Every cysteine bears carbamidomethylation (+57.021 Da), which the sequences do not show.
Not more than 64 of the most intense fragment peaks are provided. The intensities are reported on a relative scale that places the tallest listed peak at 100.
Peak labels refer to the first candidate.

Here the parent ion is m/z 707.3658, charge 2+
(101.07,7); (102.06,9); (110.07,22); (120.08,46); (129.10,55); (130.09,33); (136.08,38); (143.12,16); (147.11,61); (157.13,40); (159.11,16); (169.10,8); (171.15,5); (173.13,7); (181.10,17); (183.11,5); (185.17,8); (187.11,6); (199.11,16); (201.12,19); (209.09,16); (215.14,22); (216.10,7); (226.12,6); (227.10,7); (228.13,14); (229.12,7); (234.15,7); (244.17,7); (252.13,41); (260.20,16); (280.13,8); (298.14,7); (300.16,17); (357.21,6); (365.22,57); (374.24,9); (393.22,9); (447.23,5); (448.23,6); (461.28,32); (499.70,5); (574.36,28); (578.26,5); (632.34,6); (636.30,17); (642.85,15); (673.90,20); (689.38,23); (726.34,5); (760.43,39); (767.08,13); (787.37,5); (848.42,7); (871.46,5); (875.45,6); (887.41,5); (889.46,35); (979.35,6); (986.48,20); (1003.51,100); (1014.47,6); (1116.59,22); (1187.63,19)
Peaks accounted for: {"y1": 147.11, "y2": 260.20, "y3": 374.24, "y4": 461.28, "y5": 574.36, "y6": 689.38, "y7": 760.43, "y8": 889.46, "y9": 1003.51, "y10": 1116.59, "y11": 1187.63, "y12(2+)": 642.85, "b2": 227.10, "b3": 298.14, "y1-H2O": 129.10, "y1-NH3": 130.09, "y3-NH3": 357.21, "y8-H2O": 871.46, "y9-NH3": 986.48, "b2-H2O": 209.09, "b3-H2O": 280.13, "b4-H2O": 393.22, "b6-H2O": 636.30, "a1": 102.06, "a2": 199.11, "internal PA": 169.10, "internal LS-CO": 173.13, "internal LS-H2O": 183.11, "internal LS": 201.12, "internal LN": 228.13, "internal N(+0.98)L": 229.12, "internal AN(+0.98)L": 300.16}
Peptide: EPALNEAN(+0.98)LSNLK (very high)
Precursor mass error: +1.6 ppm; Share of listed intensity explained: 59%; Backbone bonds with an ion: 12 of 12; Order not shown by the fragments: none

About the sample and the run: Sample origin: Homo sapiens. Sample conditions: method: Q Exactive, LC-MS/MS. The digesting enzyme was trypsin. The peptide ions were fragmented by HCD.